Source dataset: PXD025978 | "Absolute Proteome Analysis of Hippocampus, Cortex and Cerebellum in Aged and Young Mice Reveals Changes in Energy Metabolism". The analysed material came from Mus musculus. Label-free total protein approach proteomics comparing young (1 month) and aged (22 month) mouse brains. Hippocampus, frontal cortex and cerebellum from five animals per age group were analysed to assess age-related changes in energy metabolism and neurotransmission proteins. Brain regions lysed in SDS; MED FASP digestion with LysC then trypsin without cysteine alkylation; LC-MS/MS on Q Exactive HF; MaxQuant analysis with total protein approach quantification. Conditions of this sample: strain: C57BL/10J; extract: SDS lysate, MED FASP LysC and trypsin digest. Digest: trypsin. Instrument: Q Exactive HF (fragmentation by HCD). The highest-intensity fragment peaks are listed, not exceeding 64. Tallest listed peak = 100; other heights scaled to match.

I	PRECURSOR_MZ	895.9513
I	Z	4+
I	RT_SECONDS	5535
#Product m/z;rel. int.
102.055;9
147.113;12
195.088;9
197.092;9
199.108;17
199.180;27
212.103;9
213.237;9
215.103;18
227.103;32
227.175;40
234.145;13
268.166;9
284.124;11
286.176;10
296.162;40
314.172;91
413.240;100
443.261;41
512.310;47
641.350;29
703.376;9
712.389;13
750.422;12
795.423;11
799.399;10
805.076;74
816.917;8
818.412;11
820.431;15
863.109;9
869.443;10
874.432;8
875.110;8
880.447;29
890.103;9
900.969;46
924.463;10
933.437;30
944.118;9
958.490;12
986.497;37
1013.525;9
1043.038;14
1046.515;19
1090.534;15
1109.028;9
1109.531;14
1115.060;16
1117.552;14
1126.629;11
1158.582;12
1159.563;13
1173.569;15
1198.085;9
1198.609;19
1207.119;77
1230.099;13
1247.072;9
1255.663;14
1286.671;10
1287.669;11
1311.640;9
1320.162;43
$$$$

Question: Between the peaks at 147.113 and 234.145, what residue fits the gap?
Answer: The step is 87.032; serine (S) has residue mass 87.032 and matches it.

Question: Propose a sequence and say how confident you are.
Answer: [Acetyl]-ATVVVEATEPEPSGSIGNPAASTSPSLSHRFLDSK - confident

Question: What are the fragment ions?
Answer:
b4: 413.24
b3: 314.17
y24++: 1207.12
y24+++: 805.08
b5: 512.31
y17++: 900.97
y26++: 1320.16
b3-H2O: 296.16
y19++: 986.50
internal EP: 227.10
y26+++: 880.45
b6: 641.35
y24-NH3++: 1198.61
b2: 215.10
internal EP-CO: 199.11
y22++: 1115.06
y20++: 1043.04
y2: 234.15
b7: 712.39
y23++: 1158.58
y1: 147.11
b8-H2O: 795.42
y11 isotope: 1287.67
y11: 1286.67
a3: 286.18
b9-H2O: 924.46
internal NP: 212.10
y26-NH3++: 1311.64
E immonium: 102.06
b2-H2O: 197.09
y15++: 816.92
Looks chimeric with: LLIEMEQRLEQGQAIDDLM[Oxidation]PAQK (3+, m/z 895.80): b2 227.18, y4 443.26, y7 818.41, y8 933.44, y9 1046.52, y10 1117.55, b9 1126.63